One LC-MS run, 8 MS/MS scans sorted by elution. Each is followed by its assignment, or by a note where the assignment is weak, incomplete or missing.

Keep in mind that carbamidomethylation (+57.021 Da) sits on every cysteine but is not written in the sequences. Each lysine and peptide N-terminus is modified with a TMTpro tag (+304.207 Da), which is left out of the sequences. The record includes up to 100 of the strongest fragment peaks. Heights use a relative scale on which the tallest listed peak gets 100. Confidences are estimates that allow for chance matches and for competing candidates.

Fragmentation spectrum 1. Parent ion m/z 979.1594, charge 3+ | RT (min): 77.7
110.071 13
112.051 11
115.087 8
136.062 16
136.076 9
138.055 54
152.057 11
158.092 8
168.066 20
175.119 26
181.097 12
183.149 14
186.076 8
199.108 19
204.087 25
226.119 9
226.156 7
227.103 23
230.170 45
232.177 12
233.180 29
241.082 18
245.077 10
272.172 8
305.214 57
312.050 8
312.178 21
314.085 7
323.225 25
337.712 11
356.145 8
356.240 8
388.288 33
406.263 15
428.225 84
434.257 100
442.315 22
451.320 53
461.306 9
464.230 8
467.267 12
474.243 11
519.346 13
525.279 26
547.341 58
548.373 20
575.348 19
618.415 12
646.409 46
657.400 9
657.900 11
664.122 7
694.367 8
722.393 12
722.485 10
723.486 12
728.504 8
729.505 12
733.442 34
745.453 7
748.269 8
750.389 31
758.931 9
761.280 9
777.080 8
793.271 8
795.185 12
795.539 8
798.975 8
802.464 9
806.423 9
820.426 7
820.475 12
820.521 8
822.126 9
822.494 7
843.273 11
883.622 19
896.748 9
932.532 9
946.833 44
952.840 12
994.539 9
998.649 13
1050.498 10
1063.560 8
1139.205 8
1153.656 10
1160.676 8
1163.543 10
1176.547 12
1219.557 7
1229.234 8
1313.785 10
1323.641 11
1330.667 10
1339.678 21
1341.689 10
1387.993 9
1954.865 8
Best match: ELVSSSSS[Phospho]GSDSDSEVDKK
Probability correct: 35%
Other possibilities: ELVSSSSSGS[Phospho]DSDSEVDKK (30%); ELVSSSSSGSDS[Phospho]DSEVDKK (20%); ELVSSSS[Phospho]SGSDSDSEVDKK (5%)
Positional isomers that this scan does not fully resolve.
Matched peaks (best match): 305.21 tag ion, 406.26 a1, 434.26 b1, 442.32 y2^2, 451.32 y1, 519.35 a2, 547.34 b2, 618.42 a3, 646.41 b3, 657.40 y6^2, 657.90 y6^2 13C, 733.44 b4, 802.46 b5-18, 820.48 b5, 883.62 y2, 994.54 b7, 998.65 y3, 1063.56 b8-98, 1313.79 y6, 1954.87 b17-98

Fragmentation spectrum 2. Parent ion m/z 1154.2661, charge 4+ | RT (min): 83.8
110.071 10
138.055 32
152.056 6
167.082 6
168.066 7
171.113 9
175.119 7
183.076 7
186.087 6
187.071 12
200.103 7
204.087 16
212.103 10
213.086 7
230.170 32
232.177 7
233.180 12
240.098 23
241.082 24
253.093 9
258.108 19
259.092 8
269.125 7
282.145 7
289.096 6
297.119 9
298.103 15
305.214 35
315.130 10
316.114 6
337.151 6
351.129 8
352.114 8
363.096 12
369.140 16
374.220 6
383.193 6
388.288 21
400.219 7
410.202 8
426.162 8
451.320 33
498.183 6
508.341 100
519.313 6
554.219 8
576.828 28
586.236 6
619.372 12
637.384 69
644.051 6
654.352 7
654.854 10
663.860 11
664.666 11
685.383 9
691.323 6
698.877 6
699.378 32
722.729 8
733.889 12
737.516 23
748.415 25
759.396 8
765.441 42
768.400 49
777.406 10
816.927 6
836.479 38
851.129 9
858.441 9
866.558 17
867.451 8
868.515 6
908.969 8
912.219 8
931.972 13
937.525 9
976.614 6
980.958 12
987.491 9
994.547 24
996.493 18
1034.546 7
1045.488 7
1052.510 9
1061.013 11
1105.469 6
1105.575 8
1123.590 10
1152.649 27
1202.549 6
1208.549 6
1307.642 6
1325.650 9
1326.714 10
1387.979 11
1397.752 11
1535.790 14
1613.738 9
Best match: KEGGGDSSAS[Phospho]SPT[Phospho]EEEQEQGEIGACSDEGTAQEGK
Probability correct: 35%
Other possibilities: KEGGGDSSAS[Phospho]S[Phospho]PTEEEQEQGEIGACSDEGTAQEGK (30%); KEGGGDSSASS[Phospho]PT[Phospho]EEEQEQGEIGACSDEGTAQEGK (25%)
Positional isomers that this scan does not fully resolve.
Matched peaks (best match): 171.11 int(IG), 186.09 int(QG), 187.07 int(EG), 200.10 int(AQ), 240.10 int(EQ-18), 241.08 int(EE-18), 258.11 int(EQ), 259.09 int(EE), 289.10 int(GAC), 297.12 int(EQG-18), 305.21 tag ion, 315.13 int(EQG), 363.10 int(CSD), 374.22 y4-18^2, 451.32 y1, 508.34 y2, 519.31 b5^2, 576.83 b6^2, 619.37 y3-18, 637.38 y3, 654.85 b8-18^2, 663.86 b8^2, 699.38 b9^2, 733.89 b10-98^2, 737.52 b1, 748.42 y4-17, 765.44 y4, 777.41 b11-98^2, 836.48 y5, 866.56 b2, 937.53 y6, 980.96 b14-98^2, 994.55 y7, 1045.49 b15-98^2, 1105.58 y8-18, 1123.59 y8, 1152.65 b6, 1307.64 y10-18, 1325.65 y10, 1326.71 b8, 1397.75 b9, 1613.74 y13

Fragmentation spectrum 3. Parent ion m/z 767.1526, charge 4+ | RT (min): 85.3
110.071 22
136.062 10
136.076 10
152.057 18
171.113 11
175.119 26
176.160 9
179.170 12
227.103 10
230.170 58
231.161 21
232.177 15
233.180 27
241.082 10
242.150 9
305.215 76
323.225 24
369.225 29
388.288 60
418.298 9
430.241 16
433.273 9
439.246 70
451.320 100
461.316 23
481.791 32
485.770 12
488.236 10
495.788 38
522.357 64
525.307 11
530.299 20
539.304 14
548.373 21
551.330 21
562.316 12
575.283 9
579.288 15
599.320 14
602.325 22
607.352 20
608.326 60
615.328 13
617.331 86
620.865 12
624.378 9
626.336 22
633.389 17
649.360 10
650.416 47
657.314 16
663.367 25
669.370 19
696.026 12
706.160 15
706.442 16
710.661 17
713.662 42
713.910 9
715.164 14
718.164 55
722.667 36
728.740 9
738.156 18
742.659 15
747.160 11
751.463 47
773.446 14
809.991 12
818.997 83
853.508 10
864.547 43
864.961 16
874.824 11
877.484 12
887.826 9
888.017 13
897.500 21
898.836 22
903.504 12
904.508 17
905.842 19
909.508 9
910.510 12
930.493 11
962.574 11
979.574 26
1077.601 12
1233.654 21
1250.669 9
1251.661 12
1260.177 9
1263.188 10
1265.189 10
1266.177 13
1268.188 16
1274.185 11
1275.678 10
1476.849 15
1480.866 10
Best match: RYPSS[Phospho]ISSS[Phospho]PQKDLTQAK
Probability correct: 80%
Other possibilities: RYPS[Phospho]SISSS[Phospho]PQKDLTQAK (15%)
Positional isomers that this scan does not fully resolve.
Matched peaks (best match): 136.08 Y immonium, 231.16 b1^2, 305.22 tag ion, 439.25 b5-98^2, 451.32 y1, 461.32 b1, 488.24 b5^2, 495.79 b6-98^2, 522.36 y2, 539.30 b7-98^2, 579.29 b7-18^2, 607.35 b2-17, 624.38 b2, 633.39 y3-17, 650.42 y3, 706.44 y7^2, 742.66 prec-98^4, 751.46 y4, 773.45 int(PQKD), 809.99 y9-18^2, 819.00 y9^2, 853.51 y10-98^2, 864.55 y5, 877.48 b5-98, 979.57 y6, 1077.60 b7-98

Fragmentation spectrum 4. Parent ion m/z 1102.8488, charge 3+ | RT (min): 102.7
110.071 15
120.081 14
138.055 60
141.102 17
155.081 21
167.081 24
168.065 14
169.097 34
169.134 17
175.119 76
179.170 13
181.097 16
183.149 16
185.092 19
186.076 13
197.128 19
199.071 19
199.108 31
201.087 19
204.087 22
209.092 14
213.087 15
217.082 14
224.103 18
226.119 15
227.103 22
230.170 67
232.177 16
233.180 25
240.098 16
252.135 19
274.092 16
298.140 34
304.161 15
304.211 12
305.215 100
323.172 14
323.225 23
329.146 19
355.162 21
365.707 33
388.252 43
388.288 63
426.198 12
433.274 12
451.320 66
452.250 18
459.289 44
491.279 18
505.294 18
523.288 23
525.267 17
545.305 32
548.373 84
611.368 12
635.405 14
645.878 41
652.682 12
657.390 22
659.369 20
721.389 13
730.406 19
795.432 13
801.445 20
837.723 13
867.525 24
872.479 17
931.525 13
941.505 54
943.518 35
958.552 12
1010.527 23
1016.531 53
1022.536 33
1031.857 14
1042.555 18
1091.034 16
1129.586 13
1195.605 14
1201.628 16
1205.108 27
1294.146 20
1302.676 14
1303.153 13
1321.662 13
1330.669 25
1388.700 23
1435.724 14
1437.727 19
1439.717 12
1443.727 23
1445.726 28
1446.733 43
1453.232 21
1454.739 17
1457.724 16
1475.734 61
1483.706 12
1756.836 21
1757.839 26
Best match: M[Oxidation]APTPIPTRS[Phospho]PS[Phospho]DSSTASTPVAEQIER
Probability correct: 60%
Other possibilities: M[Oxidation]APTPIPT[Phospho]RS[Phospho]PSDSSTASTPVAEQIER (15%); M[Oxidation]APTPIPTRS[Phospho]PSDS[Phospho]STASTPVAEQIER (10%); M[Oxidation]APTPIPT[Phospho]RSPS[Phospho]DSSTASTPVAEQIER (10%)
Positional isomers that this scan does not fully resolve.
Matched peaks (best match): 175.12 y1, 304.16 y2, 305.22 tag ion, 452.25 b1, 459.29 b2-64, 523.29 b2, 545.31 y4, 657.39 b4-64, 721.39 b4, 867.53 b6-64, 931.53 b6, 941.51 y8, 1042.56 y9, 1129.59 y10, 1388.70 y13, 1457.72 y14-18, 1475.73 y14, 1756.84 y17-98, 1757.84 y17-98 13C

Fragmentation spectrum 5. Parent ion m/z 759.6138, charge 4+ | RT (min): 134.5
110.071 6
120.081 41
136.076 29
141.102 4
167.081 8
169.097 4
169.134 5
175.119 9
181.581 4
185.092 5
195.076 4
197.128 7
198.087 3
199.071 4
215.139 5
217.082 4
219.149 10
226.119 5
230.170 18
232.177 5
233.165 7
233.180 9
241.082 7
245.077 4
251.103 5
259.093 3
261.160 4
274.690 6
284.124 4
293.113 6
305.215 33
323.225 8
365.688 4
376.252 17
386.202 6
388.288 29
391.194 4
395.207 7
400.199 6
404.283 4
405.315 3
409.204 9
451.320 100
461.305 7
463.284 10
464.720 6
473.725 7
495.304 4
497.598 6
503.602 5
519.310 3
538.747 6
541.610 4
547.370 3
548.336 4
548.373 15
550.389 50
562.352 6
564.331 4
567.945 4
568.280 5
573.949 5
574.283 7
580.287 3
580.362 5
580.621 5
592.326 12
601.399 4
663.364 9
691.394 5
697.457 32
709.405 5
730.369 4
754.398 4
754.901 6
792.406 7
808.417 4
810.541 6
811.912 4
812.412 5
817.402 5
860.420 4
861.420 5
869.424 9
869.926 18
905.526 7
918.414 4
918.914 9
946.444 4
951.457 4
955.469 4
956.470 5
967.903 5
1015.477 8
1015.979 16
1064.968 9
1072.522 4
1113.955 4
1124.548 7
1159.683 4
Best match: ASES[Phospho]S[Phospho]SEEKDDYEIFVK
Probability correct: 35%
Other possibilities: ASES[Phospho]SS[Phospho]EEKDDYEIFVK (30%); ASESS[Phospho]S[Phospho]EEKDDYEIFVK (25%)
Positional isomers that this scan does not fully resolve.
Matched peaks (best match): 120.08 F immonium, 136.08 Y immonium, 305.22 tag ion, 376.25 b1, 451.32 y1, 463.28 b2, 550.39 y2, 564.33 a3, 592.33 b3, 663.36 int(KDD), 691.39 int(EEK), 697.46 y3, 792.41 int(EKDD), 810.54 y4, 918.41 b11-98^2, 918.91 b11-98^2 13C

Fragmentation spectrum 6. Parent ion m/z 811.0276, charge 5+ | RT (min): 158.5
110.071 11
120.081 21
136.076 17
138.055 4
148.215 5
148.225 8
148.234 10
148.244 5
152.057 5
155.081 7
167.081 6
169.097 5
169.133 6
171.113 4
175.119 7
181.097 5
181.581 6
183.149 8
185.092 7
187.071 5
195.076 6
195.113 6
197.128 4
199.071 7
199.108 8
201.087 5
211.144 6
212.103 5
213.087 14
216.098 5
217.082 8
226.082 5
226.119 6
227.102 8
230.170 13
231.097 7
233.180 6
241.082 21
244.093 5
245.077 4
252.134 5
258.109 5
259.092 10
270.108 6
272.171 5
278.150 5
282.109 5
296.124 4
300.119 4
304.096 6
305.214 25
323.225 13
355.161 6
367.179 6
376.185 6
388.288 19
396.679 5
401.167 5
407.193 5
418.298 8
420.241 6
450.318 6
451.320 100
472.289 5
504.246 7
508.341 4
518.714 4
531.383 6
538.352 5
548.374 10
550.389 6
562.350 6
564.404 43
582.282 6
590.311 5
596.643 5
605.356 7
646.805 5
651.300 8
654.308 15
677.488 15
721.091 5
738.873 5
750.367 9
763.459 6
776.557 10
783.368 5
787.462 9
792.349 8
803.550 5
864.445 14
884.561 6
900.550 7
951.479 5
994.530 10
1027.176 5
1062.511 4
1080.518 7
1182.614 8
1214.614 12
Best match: DM[Oxidation]SPLSET[Phospho]EM[Oxidation]ALGKDVTPPPETEVVLIK
Probability correct: 65%
Other possibilities: DM[Oxidation]SPLSETEM[Oxidation]ALGKDVT[Phospho]PPPETEVVLIK (15%); DM[Oxidation]SPLS[Phospho]ETEM[Oxidation]ALGKDVTPPPETEVVLIK (5%)
Positional isomers that this scan does not fully resolve.
Matched peaks (best match): 305.21 tag ion, 420.24 b1, 451.32 y1, 564.40 y2, 590.31 b3-64, 605.36 int(GKD), 651.30 int(PPPETE), 654.31 b3, 677.49 y3, 763.46 y11^2, 776.56 y4, 864.45 b5, 951.48 b6, 1062.51 b7-18, 1080.52 b7, 1214.61 b17-98^2

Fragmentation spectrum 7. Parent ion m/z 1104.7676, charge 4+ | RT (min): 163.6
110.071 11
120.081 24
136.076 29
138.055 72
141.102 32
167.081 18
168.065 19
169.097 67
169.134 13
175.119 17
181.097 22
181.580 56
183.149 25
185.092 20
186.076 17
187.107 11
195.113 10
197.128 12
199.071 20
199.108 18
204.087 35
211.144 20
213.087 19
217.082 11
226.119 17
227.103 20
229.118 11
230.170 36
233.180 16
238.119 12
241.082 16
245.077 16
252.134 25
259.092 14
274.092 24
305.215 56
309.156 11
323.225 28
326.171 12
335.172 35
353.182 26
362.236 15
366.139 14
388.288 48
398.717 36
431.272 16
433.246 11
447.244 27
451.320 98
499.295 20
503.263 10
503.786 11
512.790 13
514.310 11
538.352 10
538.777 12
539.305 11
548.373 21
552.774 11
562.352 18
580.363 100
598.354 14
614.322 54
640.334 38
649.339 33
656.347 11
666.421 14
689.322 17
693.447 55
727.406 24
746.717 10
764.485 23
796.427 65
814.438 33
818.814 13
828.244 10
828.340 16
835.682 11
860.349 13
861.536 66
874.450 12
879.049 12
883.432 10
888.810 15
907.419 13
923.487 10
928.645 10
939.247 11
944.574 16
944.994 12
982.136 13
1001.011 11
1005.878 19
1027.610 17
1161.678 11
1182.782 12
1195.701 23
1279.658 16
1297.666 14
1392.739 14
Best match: GHDLS[Phospho]PLASDILTNTSGSM[Oxidation]DEGDDYLPATT[Phospho]PALEK
Probability correct: 90%
Other possibilities: none in contention
Mods: phosphorylation on S5, oxidation on M19 and phosphorylation on T30; Molecular formula: C170[13C]14H295N41[15N]4O73P2S
Matched peaks: 110.07 H immonium, 136.08 Y immonium, 305.22 tag ion, 362.24 b1, 398.72 b5-98^2, 431.27 y5^2, 447.24 b6-98^2, 451.32 y1, 499.30 b2, 503.79 b7-98^2, 539.31 b8-98^2, 552.77 b7^2, 562.35 y2-18, 580.36 y2, 614.32 b3, 640.33 b10-98^2, 656.35 y9^2, 689.32 b10^2, 693.45 y3, 727.41 b4, 764.49 y4, 796.43 b5-98, 861.54 y5, 944.57 y6-98, 1279.66 b10-98, 1392.74 b11-98

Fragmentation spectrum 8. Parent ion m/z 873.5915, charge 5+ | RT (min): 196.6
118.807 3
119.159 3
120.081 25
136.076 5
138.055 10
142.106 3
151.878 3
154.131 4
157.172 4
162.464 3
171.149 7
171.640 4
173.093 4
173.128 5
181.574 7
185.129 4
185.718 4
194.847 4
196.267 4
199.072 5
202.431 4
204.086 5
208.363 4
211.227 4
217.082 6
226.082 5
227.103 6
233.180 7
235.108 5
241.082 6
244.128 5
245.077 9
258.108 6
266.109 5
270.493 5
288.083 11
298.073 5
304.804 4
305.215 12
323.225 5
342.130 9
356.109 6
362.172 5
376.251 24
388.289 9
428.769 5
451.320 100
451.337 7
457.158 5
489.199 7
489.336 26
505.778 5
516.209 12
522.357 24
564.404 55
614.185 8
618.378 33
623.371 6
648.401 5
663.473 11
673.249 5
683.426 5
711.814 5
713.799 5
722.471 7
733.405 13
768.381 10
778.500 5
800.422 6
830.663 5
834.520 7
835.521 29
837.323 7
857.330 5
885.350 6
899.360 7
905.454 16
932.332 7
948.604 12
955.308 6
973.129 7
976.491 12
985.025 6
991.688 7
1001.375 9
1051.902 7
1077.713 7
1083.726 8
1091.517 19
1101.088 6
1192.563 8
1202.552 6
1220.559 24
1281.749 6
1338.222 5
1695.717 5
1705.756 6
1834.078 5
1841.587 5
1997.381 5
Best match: ALENGDADEPS[Phospho]FS[Phospho]DPEDFVDDVSEEELLGDVLK
Probability correct: 50%
Other possibilities: ALENGDADEPS[Phospho]FSDPEDFVDDVS[Phospho]EEELLGDVLK (25%); ALENGDADEPSFS[Phospho]DPEDFVDDVS[Phospho]EEELLGDVLK (15%)
Positional isomers that this scan does not fully resolve.
Matched peaks (best match): 120.08 F immonium, 305.22 tag ion, 342.13 int(DEP), 362.17 int(DFV), 376.25 b1, 451.32 y1, 457.16 int(DPED), 489.20 int(PEDF), 489.34 b2, 564.40 y2, 618.38 b3, 663.47 y3, 778.50 y4, 835.52 y5, 948.60 y6, 1202.55 b9-17

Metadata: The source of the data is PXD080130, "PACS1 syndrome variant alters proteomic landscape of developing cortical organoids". Biological source: Homo sapiens. The sample: material: cortical organoids. Proteins were digested with trypsin. The spectra come from Orbitrap Fusion Lumos, and fragmentation was by HCD.